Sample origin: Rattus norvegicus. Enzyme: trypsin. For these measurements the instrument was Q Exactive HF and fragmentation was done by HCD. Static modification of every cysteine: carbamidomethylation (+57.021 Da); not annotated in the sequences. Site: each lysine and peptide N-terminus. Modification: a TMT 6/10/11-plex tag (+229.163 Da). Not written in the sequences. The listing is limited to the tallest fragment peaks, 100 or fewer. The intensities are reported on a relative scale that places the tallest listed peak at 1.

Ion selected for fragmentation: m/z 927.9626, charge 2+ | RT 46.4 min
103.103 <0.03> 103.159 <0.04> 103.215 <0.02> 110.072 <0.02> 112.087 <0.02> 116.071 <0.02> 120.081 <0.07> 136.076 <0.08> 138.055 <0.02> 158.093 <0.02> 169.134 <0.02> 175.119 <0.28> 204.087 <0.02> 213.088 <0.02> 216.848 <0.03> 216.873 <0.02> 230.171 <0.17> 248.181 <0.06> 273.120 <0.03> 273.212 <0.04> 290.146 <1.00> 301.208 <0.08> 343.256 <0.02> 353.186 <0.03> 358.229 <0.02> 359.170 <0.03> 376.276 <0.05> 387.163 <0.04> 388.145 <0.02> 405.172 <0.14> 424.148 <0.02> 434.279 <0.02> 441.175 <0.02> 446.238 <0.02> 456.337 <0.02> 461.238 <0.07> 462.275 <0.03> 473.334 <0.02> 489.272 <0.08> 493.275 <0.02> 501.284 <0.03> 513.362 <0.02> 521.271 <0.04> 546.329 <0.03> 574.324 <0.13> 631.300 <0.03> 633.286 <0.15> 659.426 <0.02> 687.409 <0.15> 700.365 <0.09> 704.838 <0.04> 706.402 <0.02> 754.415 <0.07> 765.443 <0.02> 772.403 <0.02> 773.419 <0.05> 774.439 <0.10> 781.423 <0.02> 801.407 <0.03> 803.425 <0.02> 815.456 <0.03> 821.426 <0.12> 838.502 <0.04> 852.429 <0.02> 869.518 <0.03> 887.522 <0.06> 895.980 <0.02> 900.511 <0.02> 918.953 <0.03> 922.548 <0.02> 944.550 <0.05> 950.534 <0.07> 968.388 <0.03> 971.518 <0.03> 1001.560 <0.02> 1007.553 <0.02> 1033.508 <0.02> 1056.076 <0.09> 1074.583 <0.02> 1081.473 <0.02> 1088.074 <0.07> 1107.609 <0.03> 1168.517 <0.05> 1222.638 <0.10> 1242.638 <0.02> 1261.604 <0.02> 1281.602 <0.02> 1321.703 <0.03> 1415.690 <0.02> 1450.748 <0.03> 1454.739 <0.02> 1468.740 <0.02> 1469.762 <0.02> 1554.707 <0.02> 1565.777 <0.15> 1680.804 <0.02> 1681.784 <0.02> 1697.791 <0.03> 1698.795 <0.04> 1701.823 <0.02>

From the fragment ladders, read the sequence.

Precursor (2+) at m/z 927.9626: neutral mass 1853.911 Da.

Starting from water plus a proton (19.018), the y series reads from the C-terminus:
y1 175.119: +156.101 = R
y2 290.146: +115.027 = D
y3 405.172: +115.026 = tentatively D
y5 633.286: +228.114 = tentatively D + L/I, or E + V, order unknown
y? 968.388: +335.102 = an unassigned stretch
y? 1081.473: +113.085 = L/I
y? 1168.517: +87.044 = S
y? 1281.602: +113.085 = L/I
y? 1554.707: +273.105 = tentatively C(+57.02) + L/I, or S + W, order unknown
Between the last y ion and the whole peptide (MH+): 300.21 = A with the terminal +229.16

b series, N-terminal residue first, counted from a proton (1.007):
b1 301.208: +300.201 = A with the terminal +229.16
b2 461.238: +160.030 = C(+57.02)
b3 574.324: +113.086 = L/I
b4 687.409: +113.085 = L/I
b5 774.439: +87.030 = S
b6 887.522: +113.083 = L/I
b7 944.550: +57.028 = G
b8 1107.609: +163.059 = Y
b9 1222.638: +115.029 = D
b10 1321.703: +99.065 = V
b11 1450.748: +129.045 = E
b12 1565.777: +115.029 = tentatively D
b13 1680.804: +115.027 = D
Gap between the last b ion and the whole peptide (MH+, less water): 156.10 = R

Result: ACLLSLGYDVE[115.029 Da]DR, incomplete where a mass is shown. Leu and Ile weigh the same, so both are written L.

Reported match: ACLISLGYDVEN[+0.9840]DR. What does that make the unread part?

Gap 115.029 -> N[+0.9840] (115.027)
Peptide mass: 1853.903 Da (calculated).

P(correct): 99%
Interpreted peaks: Imm-R-NH3 112.087; Imm-Y 136.076; y1-NH3 158.093; y1 175.119; whole tag 230.171; y2-NH3 273.120; a1 273.212; y2 290.146; b1 301.208; y3-H2O 387.163; y3-NH3 388.145; y3 405.172; b2 461.238; a3 546.329; b3 574.324; y5 633.286; b4 687.409; b5 774.439; b6-H2O 869.518; b6 887.522; prec-H2O++ 918.953; b7 944.550; y8 968.388; y9 1081.473; b8 1107.609; y10 1168.517; b9 1222.638; y11 1281.602; b10 1321.703; b11 1450.748; y13 1554.707; b12 1565.777; b13 1680.804